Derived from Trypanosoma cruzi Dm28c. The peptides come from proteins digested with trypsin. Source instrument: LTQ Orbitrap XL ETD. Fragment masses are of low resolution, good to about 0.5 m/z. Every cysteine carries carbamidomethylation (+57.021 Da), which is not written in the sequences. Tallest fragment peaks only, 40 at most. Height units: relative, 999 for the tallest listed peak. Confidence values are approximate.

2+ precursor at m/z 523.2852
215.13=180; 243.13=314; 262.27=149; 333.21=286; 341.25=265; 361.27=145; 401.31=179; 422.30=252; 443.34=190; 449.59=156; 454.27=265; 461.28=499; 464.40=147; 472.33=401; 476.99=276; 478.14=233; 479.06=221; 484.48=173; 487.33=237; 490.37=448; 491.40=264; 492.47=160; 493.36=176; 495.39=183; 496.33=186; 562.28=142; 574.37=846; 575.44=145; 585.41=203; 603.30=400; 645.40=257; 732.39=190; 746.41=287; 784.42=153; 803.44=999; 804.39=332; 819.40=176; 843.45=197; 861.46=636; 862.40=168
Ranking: {"AIDTALQASR": "99%"}
Modifications: none
Elemental formula: C43H76N14O16
Calculated monoisotopic mass: 1044.5564 Da
Mass error: -0.5 ppm
Intensity explained: 42%
Cleavages seen: 7 of 9
Protein match: Multifunctional fusion protein (TCDM_09940, V5ANS4)
Location: 91-100
Species: Trypanosoma cruzi
Precursor neutral mass: 1044.556 Da
Fragment ions:
mz,ion
262.27,y2
333.21,y3
461.28,y4
574.37,y5
645.40,y6
746.41,y7
861.46,y8
401.31,b4
472.33,b5
585.41,b6
784.42,b8
454.27,b5-H2O
843.45,y8-H2O or a9
575.44,y5 isotope
862.40,y8 isotope